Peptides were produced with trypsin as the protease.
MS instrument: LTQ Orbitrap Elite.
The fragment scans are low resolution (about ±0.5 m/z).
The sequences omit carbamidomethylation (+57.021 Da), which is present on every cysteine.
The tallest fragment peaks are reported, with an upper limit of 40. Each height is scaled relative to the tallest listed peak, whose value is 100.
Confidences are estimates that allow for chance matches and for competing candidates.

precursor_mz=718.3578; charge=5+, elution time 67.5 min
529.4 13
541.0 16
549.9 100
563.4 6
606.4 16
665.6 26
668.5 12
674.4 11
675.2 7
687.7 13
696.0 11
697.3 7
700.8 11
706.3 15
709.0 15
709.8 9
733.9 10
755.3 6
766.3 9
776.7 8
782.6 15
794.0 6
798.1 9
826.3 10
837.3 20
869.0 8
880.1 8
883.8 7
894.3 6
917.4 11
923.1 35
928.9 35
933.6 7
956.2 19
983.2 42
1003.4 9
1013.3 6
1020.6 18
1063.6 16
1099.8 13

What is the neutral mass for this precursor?
3586.753 Da, i.e. (m/z − 1.00728) × 5.

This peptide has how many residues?
Its length is 28 residues.

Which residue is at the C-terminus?
Arginine, R.

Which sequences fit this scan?
RFQQYVEEYFPVAEHTHLTYDEYLQLLR
Probability correct: 0.98

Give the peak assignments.
529.4 (y4), 1099.8 (y18 2+), 923.1 (y22 3+), 541.0 (b8 2+), 696.0 (b10 2+), 794.0 (b12 2+), 894.3 (b14 2+), 1013.3 (b16 2+), 928.9 (b22 3+), 983.2 (b23 3+), 1020.6 (b24 3+), 706.3 (b5-NH3), 933.6 (b7-H2O), 782.6 (y12 2+ or y19 3+)

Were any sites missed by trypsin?
1, on the C-terminal side of R1.

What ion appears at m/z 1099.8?
m/z 1099.8 is assigned as y18 2+, that is, the last 18 residues (PVAEHTHLTYDEYLQLLR), charge 2+.